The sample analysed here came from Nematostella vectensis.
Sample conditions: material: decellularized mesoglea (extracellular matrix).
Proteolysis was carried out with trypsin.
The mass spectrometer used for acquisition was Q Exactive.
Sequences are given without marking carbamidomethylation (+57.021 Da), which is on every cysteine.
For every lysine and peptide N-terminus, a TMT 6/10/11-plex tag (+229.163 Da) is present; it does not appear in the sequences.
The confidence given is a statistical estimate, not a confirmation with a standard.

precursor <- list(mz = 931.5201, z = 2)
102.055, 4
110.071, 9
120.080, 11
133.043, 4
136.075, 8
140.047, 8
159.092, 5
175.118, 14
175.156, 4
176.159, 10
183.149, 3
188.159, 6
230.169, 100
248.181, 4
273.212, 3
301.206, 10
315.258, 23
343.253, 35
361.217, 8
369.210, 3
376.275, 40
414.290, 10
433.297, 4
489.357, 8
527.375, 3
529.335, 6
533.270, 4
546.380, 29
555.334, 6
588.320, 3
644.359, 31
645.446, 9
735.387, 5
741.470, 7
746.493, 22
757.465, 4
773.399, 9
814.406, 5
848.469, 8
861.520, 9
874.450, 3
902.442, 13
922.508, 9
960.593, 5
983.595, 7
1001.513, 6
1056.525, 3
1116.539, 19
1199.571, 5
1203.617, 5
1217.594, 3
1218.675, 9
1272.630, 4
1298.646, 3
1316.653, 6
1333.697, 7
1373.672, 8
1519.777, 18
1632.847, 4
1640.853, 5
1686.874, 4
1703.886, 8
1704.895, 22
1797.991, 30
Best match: IWDEEVDTVGLK [99%]
Calculated mass: 1861.0239 Da | Error: +1.0 ppm | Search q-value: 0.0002 | Order not fixed by the main ion series: none
Ion assignments:
102.055	imm. E
159.092	imm. W
230.169	whole tag
315.258	a1
343.253	b1
376.275	y1
489.357	y2
529.335	b2
546.380	y3
644.359	b3
645.446	y4
746.493	y5
773.399	b4
861.520	y6
874.450	a5
902.442	b5
922.508	p-H2O^2
960.593	y7
1001.513	b6
1116.539	b7
1199.571	b8-H2O
1217.594	b8
1218.675	y9
1298.646	b9-H2O
1316.653	b9
1333.697	y10
1373.672	b10
1519.777	y11